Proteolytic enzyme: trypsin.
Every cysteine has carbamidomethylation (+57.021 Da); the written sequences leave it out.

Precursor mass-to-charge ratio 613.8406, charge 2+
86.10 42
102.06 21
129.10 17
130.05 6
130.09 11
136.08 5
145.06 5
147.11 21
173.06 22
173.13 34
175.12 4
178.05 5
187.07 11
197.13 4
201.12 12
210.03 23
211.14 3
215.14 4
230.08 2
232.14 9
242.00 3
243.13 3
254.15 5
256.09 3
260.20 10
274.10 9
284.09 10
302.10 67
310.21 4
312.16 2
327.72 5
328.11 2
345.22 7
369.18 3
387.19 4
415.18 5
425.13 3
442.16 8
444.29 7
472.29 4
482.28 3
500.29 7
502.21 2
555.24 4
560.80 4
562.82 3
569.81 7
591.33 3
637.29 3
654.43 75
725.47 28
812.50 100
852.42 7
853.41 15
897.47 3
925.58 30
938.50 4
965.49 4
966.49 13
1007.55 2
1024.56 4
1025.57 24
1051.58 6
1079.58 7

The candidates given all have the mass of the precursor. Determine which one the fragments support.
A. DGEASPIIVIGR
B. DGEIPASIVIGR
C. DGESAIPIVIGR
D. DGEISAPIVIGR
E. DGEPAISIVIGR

Candidate D: DGEISAPIVIGR. Looking at matched b and y ions, we get 7 for A, 9 for B, 9 for C, 13 for D and 7 for E.

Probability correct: 0.99
Explained peaks: 175.12 [y1 +R], 232.14 [y2 +G], 345.22 [y3 +I], 444.29 [y4 +V], 654.43 [y6 +PI], 327.72 [y6(2+)], 725.47 [y7 +A], 812.50 [y8 +S], 925.58 [y9 +I], 173.06 [b2 +DG], 302.10 [b3 +E], 415.18 [b4 +I], 502.21 [b5 +S], 284.09 [b3-H2O], 555.24 [b6-H2O], 145.06 [a2], 274.10 [a3], 387.19 [a4], 173.13 [int(IS-CO)], 187.07 [int(GE)], 201.12 [int(IS)], 211.14 [int(PI)], 215.14 [int(EI-CO)], 243.13 [int(EI)], 310.21 [int(PIV)], 86.10 [L/I immonium], 102.06 [E immonium]